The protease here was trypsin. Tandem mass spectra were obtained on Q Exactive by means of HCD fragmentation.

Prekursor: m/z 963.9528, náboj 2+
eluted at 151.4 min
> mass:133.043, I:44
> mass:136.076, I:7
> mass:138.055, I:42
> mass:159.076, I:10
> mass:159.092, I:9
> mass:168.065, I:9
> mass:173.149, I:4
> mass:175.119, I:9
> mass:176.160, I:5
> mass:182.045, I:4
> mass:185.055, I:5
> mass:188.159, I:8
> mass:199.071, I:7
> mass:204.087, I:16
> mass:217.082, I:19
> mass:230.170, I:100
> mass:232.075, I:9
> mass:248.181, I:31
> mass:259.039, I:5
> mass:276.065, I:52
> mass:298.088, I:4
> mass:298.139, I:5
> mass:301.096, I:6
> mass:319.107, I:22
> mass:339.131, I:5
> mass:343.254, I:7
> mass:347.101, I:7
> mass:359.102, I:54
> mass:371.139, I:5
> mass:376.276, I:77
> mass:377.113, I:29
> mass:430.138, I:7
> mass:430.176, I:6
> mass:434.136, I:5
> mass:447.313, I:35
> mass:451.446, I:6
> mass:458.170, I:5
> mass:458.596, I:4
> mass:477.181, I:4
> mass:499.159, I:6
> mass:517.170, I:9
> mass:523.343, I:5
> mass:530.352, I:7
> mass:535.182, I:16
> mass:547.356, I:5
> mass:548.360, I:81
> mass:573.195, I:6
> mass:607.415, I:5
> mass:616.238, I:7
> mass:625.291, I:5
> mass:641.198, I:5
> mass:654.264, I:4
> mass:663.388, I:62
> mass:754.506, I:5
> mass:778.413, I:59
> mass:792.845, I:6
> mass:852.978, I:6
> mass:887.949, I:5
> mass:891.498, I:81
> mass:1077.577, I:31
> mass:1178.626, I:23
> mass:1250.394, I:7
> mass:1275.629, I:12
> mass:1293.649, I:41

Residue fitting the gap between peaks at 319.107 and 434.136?
The separation is 115.029, consistent with aspartate (D) at residue mass 115.027.

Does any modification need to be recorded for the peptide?
Yes. What should be reported: carbamidomethylation on C3 and a TMT 6/10/11-plex tag on K15.

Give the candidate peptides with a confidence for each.
SAC(+57.02)DTVDTWLDDTAK(+229.16)
Probability: 0.99
Other contenders: none close

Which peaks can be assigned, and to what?
| m/z | ion |
|---|---|
| 133.043 | immonium C(cam) |
| 159.076 | b2 |
| 159.092 | immonium W |
| 199.071 | int DT-H2O |
| 217.082 | int DT |
| 230.170 | cleaved tag |
| 232.075 | int AC(+57.02) |
| 276.065 | int C(+57.02)D |
| 301.096 | b3-H2O |
| 319.107 | b3 |
| 347.101 | int AC(+57.02)D |
| 359.102 | int C(+57.02)DT-H2O |
| 376.276 | y1 |
| 377.113 | int C(+57.02)DT |
| 434.136 | b4 |
| 447.313 | y2 |
| 517.170 | b5-H2O |
| 530.352 | y3-H2O |
| 535.182 | b5 |
| 548.360 | y3 |
| 616.238 | b6-H2O |
| 663.388 | y4 |
| 778.413 | y5 |
| 891.498 | y6 |
| 1077.577 | y7 |
| 1178.626 | y8 |
| 1293.649 | y9 |

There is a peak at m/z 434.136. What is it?
The signal at m/z 434.136 corresponds to b4, namely the first 4 residues (SACD), charge 1+.